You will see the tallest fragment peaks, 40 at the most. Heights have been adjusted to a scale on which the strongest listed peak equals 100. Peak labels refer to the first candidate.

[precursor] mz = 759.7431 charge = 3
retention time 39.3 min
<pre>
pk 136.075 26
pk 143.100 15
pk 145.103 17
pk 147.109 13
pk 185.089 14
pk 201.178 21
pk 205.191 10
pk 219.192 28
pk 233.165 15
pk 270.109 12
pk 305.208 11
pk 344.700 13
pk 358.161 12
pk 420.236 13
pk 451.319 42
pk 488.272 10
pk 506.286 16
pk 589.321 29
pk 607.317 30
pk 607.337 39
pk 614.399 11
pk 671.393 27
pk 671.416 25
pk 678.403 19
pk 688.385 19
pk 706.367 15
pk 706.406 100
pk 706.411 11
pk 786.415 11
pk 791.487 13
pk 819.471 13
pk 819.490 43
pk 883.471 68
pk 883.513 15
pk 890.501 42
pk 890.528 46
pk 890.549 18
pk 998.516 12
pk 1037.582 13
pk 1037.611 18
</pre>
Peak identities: [(706.406, "b5+"), (883.471, "y5+"), (890.528, "b7+"), (819.490, "b6+"), (451.319, "y1+"), (607.337, "b4+"), (589.321, "b4-H2O+"), (671.393, "y3+"), (136.075, "immonium Y"), (688.385, "b5-H2O+"), (506.286, "b3+"), (1037.582, "b8+"), (358.161, "internal-IED"), (270.109, "internal-PDG"), (998.516, "y6+"), (786.415, "y4+"), (488.272, "b3-H2O+")]
Best hit: [iTRAQ8plex]-GGSTVIAFIEDPDGYK[iTRAQ8plex]
Certainty: secure, 99%
Elemental formula: C89[13C]14H161N23[15N]2O32 | Intensity explained: 57% | Bonds covered: 11 of 15 | From protein: lactoylglutathione lyase (Ahy_A03g014445, A0A445DY22) | Species: Arachis hypogaea | Observed mass: 2276.207 Da

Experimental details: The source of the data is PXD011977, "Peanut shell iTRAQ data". The biological material was derived from Arachis hypogaea. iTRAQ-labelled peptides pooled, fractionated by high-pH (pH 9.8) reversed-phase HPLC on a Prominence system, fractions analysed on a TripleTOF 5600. Experimental condition: run type: fraction series; material: shell; extract: high-pH reversed-phase peptide fraction; itraq channels: mixed treatment conditions. The peptides result from digestion with trypsin. MS used: TripleTOF 5600.